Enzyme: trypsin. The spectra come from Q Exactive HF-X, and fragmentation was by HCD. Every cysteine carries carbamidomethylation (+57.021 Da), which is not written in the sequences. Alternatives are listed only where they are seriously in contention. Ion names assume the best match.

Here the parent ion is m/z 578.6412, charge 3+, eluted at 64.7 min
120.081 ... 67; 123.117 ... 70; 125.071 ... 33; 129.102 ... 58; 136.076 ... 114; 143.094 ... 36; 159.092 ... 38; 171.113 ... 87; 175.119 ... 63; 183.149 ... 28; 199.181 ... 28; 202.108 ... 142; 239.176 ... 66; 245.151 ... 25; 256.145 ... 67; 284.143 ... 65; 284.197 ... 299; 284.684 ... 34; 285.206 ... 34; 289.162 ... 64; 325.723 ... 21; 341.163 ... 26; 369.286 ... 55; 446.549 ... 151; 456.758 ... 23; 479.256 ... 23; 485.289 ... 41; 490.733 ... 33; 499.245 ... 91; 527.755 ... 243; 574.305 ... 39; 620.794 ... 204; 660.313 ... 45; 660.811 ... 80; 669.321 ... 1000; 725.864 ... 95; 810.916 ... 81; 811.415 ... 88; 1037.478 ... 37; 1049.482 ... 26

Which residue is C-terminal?
R = arginine.

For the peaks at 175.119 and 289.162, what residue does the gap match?
The peaks are 114.043 apart, matching asparagine (N) with residue mass 114.043.

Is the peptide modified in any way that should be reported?
No.

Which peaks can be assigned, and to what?
  175.12 y1
  289.16 y2
  574.31 y4
  499.25 y9(2+)
  527.76 y10(2+)
  620.79 y11(2+)
  669.32 y12(2+)
  725.86 y13(2+)
  810.92 y15(2+)
  171.11 b2
  284.20 b3
  490.73 y9-NH3(2+)
  1037.48 y10-NH3
  660.31 y12-H2O(2+)
  660.81 y12-NH3(2+)
  341.16 internal PWG
  159.09 imm W
  811.42 y15(2+)+i

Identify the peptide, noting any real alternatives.
1) IGILPWGPPGGDRENR, confident, 99%